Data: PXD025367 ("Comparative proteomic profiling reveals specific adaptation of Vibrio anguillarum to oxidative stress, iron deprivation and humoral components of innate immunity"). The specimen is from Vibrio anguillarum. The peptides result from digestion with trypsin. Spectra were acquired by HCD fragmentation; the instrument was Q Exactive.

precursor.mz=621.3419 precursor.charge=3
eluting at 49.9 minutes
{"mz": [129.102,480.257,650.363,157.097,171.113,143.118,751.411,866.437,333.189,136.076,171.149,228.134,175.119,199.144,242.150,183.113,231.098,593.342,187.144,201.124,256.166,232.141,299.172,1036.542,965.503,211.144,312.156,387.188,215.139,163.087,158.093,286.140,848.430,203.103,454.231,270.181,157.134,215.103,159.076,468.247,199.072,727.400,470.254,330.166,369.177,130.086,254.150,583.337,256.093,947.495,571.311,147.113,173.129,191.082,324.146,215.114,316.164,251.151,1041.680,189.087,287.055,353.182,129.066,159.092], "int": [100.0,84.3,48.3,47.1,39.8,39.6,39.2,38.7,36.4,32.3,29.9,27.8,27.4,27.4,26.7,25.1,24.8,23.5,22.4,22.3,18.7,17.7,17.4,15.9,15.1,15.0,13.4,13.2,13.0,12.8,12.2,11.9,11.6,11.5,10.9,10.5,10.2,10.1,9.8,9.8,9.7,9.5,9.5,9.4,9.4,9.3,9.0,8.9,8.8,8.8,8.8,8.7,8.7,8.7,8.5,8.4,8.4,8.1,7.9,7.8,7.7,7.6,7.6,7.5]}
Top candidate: GVVTELGAVAVDTGIFTGR
Estimated confidence: 99%
Precursor mass error: +5.0 ppm
Explained intensity: 79%
Bond coverage: 13 of 18
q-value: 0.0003
Neutral mass: 1861.004 Da
Order taken from the database: G1-V2, T4-A8
Peak annotations:
- internal GA, 129.066
- a_2, 129.102
- internal LG-CO, 143.118
- b_2, 157.097
- y_1-NH3, 158.093
- internal TG, 159.076
- internal LG, 171.113
- internal VV-CO, 171.149
- internal VT-CO, 173.129
- y_1, 175.119
- internal VT-H2O, 183.113
- internal VV, 199.144
- internal VT, 201.124
- internal TE-CO, 203.103
- internal VD, 215.103
- y_2-NH3, 215.114
- internal GAV, 228.134
- internal TE, 231.098
- y_2, 232.141
- internal LGA, 242.150
- b_3, 256.166
- internal VAV, 270.181
- internal AVD, 286.140
- internal GAVA, 299.172
- internal VTE-H2O, 312.156
- y_3-NH3, 316.164
- internal VTE, 330.166
- y_3, 333.189
- internal AVDT, 387.188
- b_5-H2O, 468.247
- y_4, 480.257
- y_5, 593.342
- y_6, 650.363
- b_8, 727.400
- y_7, 751.411
- y_8-H2O, 848.430
- y_8, 866.437
- y_9-H2O, 947.495
- y_9, 965.503
- y_10, 1036.542